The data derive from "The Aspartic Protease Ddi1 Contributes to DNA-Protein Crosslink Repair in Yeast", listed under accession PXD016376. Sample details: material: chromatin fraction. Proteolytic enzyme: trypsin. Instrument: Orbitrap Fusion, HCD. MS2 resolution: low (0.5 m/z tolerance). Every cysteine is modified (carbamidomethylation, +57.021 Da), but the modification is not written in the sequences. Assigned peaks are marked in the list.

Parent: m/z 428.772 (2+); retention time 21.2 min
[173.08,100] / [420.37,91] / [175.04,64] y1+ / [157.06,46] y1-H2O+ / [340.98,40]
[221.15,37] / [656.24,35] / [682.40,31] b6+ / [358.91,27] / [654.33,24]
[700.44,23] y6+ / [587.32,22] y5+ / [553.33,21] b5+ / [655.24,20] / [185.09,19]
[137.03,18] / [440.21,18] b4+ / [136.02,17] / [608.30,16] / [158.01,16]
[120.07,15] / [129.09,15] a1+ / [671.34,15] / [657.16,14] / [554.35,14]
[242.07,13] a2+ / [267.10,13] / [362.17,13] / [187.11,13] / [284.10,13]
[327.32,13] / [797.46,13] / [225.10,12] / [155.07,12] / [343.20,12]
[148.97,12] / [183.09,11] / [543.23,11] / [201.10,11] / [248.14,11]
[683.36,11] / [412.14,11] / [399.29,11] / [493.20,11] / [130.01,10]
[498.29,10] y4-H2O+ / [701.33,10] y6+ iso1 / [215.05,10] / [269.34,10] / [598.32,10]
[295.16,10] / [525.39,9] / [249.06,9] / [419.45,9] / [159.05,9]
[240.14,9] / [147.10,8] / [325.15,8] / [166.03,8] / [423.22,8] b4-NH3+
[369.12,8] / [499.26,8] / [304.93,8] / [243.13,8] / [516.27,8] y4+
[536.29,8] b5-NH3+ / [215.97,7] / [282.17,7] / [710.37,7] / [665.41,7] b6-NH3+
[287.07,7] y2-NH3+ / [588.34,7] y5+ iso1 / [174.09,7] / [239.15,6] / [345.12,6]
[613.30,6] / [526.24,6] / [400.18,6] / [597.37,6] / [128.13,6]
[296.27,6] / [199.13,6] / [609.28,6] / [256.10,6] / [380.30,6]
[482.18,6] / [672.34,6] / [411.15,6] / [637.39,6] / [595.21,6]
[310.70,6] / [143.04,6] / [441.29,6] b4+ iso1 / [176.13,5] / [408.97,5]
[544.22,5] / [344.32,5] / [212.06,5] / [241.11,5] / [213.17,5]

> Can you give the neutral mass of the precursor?
By the relation M = (m/z − 1.00728) × 2, M is 855.529 Da.

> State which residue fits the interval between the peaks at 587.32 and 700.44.
A difference of 113.12 is observed; it matches leucine or isoleucine (L/I), residue mass 113.08.

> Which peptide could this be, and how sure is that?
RIAVLER, very strong

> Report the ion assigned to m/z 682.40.
You are looking at b6+ at m/z 682.40, which corresponds to the first 6 residues (RIAVLE), charge 1+.

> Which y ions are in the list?
y1, y4, y5 and y6.

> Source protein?
eIF-2-alpha kinase activator GCN1 (GCN1, P33892), residues 2118 to 2124.

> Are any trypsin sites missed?
Missed after R1; count 1.